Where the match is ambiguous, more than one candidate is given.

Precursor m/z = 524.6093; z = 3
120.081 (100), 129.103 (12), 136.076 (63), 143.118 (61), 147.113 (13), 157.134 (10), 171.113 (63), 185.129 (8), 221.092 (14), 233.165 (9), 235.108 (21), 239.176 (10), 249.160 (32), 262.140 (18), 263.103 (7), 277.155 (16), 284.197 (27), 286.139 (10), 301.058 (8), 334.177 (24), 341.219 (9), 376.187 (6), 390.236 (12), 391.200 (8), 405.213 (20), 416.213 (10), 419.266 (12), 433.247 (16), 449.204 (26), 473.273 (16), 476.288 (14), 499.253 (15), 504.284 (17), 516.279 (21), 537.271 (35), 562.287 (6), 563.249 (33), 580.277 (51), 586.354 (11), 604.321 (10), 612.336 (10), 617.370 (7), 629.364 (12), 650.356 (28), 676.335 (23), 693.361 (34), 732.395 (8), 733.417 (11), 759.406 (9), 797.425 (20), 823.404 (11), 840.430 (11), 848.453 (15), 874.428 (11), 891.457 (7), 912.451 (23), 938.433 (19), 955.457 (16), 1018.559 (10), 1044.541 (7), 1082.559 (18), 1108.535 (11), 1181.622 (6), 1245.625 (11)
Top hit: VALYGIDFLM[Oxidation]K[Carbamyl]DK
Confidence: good, 90%
PTMs: oxidation on M10 and carbamylation on K11
Mass error: -0.3 ppm
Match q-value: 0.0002
Stretches of unproven order: V1-A2, Y4-G5, M10-K11
Fragment ions: 120.081 [imm F] | 136.076 [imm Y] | 171.113 [b2] | 143.118 [a2] | 580.277 [y4] | 693.361 [y5] | 563.249 [y4-NH3] | 249.160 [internal LY-CO] | 284.197 [b3] | 449.204 [internal YGID] | 334.177 [internal LYG] | 676.335 [y5-NH3] | 235.108 [internal DF-CO] | 516.279 [y4-CH4SO] | 405.213 [internal ALYG] | 938.433 [y7-NH3] | 262.140 [y2] | 504.284 [b5] | 277.155 [internal LY] | 955.457 [y7] | 221.092 [internal YG] | 476.288 [a5] | 147.113 [y1] | 129.103 [y1-H2O] | 629.364 [y5-CH4SO] | 840.430 [y6] | 1108.535 [y9-NH3] | 823.404 [y6-NH3] | 286.139 [internal GID] | 416.213 [y3-NH3] | 157.134 [internal AL-CO] | 732.395 [b7] | 185.129 [internal AL] | 263.103 [internal DF] | 891.457 [y7-CH4SO] | 617.370 [b6] | 376.187 [internal IDF]

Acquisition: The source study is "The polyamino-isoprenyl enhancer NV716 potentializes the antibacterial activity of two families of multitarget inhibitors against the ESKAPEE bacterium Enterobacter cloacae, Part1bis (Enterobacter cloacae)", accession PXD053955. Origin (species): Enterobacter cloacae. The sample: strain: ATCC 23355; material: cell lysate; extract: streptavidin enrichment of click-labelled proteins. The protease here was trypsin. The data come from Q Exactive Plus. Where isotope peaks gave a fragment's charge, it was converted to its singly charged m/z.